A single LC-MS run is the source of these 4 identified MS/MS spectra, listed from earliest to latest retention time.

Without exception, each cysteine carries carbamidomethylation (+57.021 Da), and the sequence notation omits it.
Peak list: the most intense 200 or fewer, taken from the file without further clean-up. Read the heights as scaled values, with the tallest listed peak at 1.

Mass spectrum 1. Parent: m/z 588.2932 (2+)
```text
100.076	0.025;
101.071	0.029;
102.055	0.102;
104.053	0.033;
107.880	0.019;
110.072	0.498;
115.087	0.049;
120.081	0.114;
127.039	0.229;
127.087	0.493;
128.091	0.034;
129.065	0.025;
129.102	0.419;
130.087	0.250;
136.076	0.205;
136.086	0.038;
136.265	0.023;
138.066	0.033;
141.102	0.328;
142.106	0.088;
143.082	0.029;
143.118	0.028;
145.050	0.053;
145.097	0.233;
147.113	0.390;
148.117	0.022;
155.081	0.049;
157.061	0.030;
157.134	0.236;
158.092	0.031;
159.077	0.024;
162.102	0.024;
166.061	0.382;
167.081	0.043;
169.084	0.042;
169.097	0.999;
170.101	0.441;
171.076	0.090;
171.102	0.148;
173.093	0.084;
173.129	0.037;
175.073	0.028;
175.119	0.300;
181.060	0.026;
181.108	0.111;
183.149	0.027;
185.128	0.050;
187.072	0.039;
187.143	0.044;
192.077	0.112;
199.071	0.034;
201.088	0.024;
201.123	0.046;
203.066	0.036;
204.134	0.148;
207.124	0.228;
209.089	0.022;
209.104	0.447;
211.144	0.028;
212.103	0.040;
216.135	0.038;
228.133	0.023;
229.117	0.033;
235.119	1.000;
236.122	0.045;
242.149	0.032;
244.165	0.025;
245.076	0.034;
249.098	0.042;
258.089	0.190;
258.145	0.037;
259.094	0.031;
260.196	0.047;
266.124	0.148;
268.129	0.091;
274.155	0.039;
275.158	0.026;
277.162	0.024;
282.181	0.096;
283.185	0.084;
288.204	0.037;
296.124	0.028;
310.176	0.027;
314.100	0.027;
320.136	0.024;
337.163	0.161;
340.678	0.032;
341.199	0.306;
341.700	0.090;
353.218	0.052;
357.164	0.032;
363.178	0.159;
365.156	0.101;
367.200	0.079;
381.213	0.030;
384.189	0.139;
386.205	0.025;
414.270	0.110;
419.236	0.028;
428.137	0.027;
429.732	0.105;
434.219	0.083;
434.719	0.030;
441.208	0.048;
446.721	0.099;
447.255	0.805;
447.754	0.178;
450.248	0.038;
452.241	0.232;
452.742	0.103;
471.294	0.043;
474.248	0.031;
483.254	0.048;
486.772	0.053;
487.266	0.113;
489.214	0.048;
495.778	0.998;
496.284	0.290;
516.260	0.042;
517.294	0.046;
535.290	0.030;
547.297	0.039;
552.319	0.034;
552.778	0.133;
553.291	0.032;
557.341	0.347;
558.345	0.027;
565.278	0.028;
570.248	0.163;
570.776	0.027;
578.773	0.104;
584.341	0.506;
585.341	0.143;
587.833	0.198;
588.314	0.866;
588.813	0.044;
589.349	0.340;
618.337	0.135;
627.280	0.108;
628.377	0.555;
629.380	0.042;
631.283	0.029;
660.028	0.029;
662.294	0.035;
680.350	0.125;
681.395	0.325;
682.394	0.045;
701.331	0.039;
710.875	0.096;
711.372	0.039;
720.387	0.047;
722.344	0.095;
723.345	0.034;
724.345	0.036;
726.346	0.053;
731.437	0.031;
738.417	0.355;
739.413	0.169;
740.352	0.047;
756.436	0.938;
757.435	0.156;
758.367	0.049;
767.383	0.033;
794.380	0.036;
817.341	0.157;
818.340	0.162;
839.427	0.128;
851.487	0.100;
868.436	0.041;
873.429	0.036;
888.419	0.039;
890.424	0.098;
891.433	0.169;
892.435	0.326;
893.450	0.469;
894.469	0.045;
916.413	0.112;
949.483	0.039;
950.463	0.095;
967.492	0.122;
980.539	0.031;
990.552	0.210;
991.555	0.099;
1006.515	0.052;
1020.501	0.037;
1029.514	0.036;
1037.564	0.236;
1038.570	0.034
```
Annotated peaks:
- 147.113: y1 +K
- 310.176: y2 +Y
- 367.200: y3 +G
- 627.280: y5 +ME
- 726.346: y6 +V
- 839.427: y7 +L
- 967.492: y8 +Q
- 552.778: y9++ +H
- 209.104: b2 +AH
- 337.163: b3 +Q
- 450.248: b4 +L
- 680.350: b6 +VM
- 340.678: b6++
- 129.102: y1-H2O
- 130.087: y1-NH3
- 949.483: y8-H2O
- 950.463: y8-NH3
- 320.136: b3-NH3
- 181.108: a2
- 101.071: imm Q
- 102.055: imm E
- 104.053: imm M
- 110.072: imm H
- 136.076: imm Y
- 148.117: y1 iso1
Assignment: AHQLVMEGYK (90%)
Modifications: none | Precursor mass error: -7.3 ppm | Explained intensity: 15%

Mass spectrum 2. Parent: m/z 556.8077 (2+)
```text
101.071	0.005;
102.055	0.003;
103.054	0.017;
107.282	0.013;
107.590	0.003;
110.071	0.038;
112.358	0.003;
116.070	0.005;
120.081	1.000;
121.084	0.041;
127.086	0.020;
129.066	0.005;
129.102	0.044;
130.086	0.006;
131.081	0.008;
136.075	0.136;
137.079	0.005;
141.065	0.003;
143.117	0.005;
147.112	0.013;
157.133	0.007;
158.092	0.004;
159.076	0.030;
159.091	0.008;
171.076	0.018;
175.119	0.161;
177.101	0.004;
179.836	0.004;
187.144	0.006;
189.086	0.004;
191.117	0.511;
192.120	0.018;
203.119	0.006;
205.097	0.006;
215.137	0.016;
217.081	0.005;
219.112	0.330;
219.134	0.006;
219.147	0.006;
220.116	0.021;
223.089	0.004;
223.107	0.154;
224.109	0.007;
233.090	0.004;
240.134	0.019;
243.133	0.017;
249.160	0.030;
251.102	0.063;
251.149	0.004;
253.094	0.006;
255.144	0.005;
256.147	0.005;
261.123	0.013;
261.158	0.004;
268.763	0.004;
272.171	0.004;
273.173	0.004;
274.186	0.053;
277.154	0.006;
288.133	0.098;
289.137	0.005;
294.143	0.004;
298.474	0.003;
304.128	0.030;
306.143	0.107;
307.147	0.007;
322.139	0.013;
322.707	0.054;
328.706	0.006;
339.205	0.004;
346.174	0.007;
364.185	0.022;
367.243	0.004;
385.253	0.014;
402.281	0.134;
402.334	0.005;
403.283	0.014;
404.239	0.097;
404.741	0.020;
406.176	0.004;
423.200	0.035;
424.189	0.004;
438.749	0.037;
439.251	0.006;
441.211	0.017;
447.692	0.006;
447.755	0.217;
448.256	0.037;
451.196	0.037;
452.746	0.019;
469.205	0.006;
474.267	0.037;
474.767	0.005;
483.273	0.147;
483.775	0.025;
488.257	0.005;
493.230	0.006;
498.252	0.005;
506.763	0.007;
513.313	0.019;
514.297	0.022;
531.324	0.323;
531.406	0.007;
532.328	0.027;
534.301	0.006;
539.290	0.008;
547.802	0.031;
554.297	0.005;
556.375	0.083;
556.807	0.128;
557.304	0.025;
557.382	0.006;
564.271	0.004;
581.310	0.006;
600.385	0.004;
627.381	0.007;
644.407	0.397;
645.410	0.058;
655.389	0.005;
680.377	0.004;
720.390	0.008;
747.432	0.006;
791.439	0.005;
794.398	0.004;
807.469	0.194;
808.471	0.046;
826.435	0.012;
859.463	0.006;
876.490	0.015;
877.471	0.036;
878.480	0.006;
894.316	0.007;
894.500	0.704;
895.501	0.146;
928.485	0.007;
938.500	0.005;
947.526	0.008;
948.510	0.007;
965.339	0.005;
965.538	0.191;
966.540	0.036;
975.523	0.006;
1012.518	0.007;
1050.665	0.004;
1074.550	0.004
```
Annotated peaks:
- 175.119: y1 +R
- 274.186: y2 +V
- 402.281: y3 +K
- 531.324: y4 +E
- 644.407: y5 +I
- 322.707: y5++
- 807.469: y6 +Y
- 404.239: y6++
- 894.500: y7 +S
- 447.755: y7++
- 965.538: y8 +A
- 483.273: y8++
- 219.112: b2 +FA
- 306.143: b3 +S
- 469.205: b4 +Y
- 938.500: b8
- 158.092: y1-NH3
- 385.253: y3-NH3
- 513.313: y4-H2O
- 514.297: y4-NH3
- 627.381: y5-NH3
- 876.490: y7-H2O
- 877.471: y7-NH3
- 438.749: y7-H2O++
- 947.526: y8-H2O
- 948.510: y8-NH3
- 474.267: y8-H2O++
- 288.133: b3-H2O
- 451.196: b4-H2O
- 191.117: a2
- 441.211: a4
- 547.802: p-H2O++
- 556.807: p++
- 131.081: int AS-CO
- 141.065: int AS-H2O
- 159.076: int AS
- 215.137: int IE-CO
- 223.107: int SY-CO
- 233.090: int SY-H2O
- 243.133: int IE
- 249.160: int YI-CO
- 251.102: int SY
- 277.154: int YI
- 304.128: int ASY-H2O
- 322.139: int ASY
- 346.174: int SYI-H2O
- 364.185: int SYI
- 493.230: int SYIE
- 102.055: imm E
- 120.081: imm F
- 136.075: imm Y
- 121.084: imm F iso1
- 137.079: imm Y iso1
- 192.120: a2 iso1
- 220.116: b2 iso1
- 224.109: int SY-CO iso1
- 289.137: b3-H2O iso1
- 307.147: b3 iso1
- 403.283: y3 iso1
- 404.741: y6++ iso1
- 439.251: y7-H2O++ iso1
- 448.256: y7++ iso1
- 474.767: y8-H2O++ iso1
- 483.775: y8++ iso1
- 532.328: y4 iso1
- 557.304: p++ iso1
- 645.410: y5 iso1
- 808.471: y6 iso1
- 878.480: y7-NH3 iso1
- 895.501: y7 iso1
- 966.540: y8 iso1
Assignment: FASYIEKVR (99%)
Modifications: none | Precursor mass error: -1.6 ppm | Explained intensity: 90%

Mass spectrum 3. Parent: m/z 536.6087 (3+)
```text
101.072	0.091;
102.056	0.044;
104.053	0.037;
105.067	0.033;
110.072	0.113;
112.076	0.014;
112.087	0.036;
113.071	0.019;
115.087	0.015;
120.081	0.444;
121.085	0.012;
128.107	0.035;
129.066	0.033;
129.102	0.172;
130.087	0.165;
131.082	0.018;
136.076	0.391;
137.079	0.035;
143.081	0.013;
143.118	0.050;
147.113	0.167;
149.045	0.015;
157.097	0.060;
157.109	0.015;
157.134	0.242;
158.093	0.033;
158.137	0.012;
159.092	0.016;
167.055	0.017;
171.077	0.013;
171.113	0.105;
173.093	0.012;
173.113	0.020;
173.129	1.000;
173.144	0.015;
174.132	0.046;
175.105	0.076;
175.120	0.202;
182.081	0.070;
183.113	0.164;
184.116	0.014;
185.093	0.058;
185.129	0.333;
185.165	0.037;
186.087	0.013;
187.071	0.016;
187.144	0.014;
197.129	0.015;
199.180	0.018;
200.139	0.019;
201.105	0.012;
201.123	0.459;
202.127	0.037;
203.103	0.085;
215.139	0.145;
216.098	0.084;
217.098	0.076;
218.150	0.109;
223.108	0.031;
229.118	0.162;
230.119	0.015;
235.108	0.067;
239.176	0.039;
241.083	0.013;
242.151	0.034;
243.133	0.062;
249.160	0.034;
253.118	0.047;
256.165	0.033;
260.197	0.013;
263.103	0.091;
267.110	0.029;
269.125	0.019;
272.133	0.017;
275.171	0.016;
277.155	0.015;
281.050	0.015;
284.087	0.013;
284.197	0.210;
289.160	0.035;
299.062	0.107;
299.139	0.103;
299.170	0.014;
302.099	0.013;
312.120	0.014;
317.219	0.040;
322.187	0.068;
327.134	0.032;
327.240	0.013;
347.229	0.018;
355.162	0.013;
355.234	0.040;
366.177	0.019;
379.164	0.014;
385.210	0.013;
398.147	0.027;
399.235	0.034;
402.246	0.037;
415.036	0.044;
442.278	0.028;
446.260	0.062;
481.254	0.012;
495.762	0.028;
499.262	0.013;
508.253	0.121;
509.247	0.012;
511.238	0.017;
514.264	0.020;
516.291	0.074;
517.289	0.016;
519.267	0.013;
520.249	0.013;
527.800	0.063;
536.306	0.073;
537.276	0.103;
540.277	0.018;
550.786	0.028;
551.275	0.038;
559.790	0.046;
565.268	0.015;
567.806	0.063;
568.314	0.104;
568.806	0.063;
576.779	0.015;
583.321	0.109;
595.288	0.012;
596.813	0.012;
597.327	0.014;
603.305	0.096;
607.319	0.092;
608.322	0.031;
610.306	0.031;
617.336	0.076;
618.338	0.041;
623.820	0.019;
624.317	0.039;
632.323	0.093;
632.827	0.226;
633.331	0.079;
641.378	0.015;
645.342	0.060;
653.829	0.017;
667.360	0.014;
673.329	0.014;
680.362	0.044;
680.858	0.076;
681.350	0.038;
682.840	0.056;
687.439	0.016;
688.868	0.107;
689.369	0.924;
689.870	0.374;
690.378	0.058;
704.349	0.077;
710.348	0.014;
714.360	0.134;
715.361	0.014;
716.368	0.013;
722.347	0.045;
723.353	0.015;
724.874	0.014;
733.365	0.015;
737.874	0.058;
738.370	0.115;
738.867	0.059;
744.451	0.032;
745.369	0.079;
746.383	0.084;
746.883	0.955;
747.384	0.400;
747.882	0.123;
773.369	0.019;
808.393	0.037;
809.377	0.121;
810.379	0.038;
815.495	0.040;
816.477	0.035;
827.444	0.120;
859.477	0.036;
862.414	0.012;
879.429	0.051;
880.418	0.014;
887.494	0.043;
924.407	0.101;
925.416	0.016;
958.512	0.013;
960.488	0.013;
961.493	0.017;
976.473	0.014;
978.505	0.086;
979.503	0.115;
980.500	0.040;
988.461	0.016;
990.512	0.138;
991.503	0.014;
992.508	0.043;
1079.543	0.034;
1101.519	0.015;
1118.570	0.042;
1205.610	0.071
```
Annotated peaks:
- 147.113: y1 +K
- 218.150: y2 +A
- 317.219: y3 +V
- 446.260: y4 +E
- 583.321: y5 +H
- 714.360: y6 +M
- 827.444: y7 +L
- 990.512: y8 +Y
- 495.762: y8++
- 1118.570: y9 +Q
- 559.790: y9++
- 1205.610: y10 +S
- 603.305: y10++
- 653.829: y11++ +T
- 704.349: y12++ +T
- 201.123: b2 +SL
- 129.102: y1-H2O
- 130.087: y1-NH3
- 200.139: y2-H2O
- 550.786: y9-H2O++
- 551.275: y9-NH3++
- 183.113: b2-H2O
- 385.210: b4-H2O
- 722.347: b13-H2O++
- 173.129: a2
- 366.177: int HEV
- 379.164: int SQY
- 398.147: int MHE
- 511.238: int LMHE
- 101.072: imm Q
- 102.056: imm E
- 104.053: imm M
- 110.072: imm H
- 136.076: imm Y
- 137.079: imm Y iso1
- 174.132: a2 iso1
- 184.116: b2-H2O iso1
- 202.127: b2 iso1
- 715.361: y6 iso1
- 716.368: y6 iso2
Assignment: SLTTSQYLMHEVAK (99%)
Modifications: none | Precursor mass error: +1.1 ppm | Explained intensity: 29%

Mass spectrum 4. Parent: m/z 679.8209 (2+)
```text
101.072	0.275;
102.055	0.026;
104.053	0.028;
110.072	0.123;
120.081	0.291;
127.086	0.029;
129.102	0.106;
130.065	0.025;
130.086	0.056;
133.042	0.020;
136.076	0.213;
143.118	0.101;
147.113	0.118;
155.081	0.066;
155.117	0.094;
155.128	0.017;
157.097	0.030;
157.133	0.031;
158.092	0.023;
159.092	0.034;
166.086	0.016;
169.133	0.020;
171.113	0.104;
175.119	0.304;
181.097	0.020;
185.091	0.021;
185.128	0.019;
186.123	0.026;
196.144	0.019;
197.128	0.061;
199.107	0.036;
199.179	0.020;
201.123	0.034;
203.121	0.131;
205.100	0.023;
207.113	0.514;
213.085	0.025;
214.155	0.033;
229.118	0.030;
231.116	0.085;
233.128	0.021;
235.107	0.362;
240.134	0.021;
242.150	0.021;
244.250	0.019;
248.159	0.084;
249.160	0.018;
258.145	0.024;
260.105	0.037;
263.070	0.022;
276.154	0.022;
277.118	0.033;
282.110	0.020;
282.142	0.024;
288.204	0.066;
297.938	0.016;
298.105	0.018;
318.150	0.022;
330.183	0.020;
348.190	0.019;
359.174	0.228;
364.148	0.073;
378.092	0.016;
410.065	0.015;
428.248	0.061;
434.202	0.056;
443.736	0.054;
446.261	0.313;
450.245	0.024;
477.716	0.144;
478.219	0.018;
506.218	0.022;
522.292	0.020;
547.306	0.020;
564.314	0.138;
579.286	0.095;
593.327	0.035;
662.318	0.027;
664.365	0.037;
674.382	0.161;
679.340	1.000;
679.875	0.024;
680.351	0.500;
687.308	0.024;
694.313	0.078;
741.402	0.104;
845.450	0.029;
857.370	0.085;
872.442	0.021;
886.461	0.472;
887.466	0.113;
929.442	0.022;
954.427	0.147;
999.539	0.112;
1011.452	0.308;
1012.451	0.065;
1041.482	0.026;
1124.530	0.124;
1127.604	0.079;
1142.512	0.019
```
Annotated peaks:
- 175.119: y1 +R
- 450.245: y3 +FQ
- 579.286: y4 +E
- 694.313: y5 +D
- 857.370: y6 +Y
- 954.427: y7 +P
- 477.716: y7++
- 1011.452: y8 +G
- 1124.530: y9 +L
- 235.107: b2 +SF
- 348.190: b3 +L
- 158.092: y1-NH3
- 330.183: b3-H2O
- 207.113: a2
- 101.072: imm Q
- 102.055: imm E
- 120.081: imm F
- 136.076: imm Y
- 478.219: y7++ iso1
- 1012.451: y8 iso1
Assignment: SFLGPYDEFQR (99%)
Modifications: none | Precursor mass error: -2.2 ppm | Explained intensity: 35%

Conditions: The origin of the sample is Homo sapiens. Sample details: material: tumor tissue; clinical group: adamantinomatous craniopharyngioma. Digestion was done with trypsin. Note that the data were acquired on Q Exactive Plus with HCD fragmentation.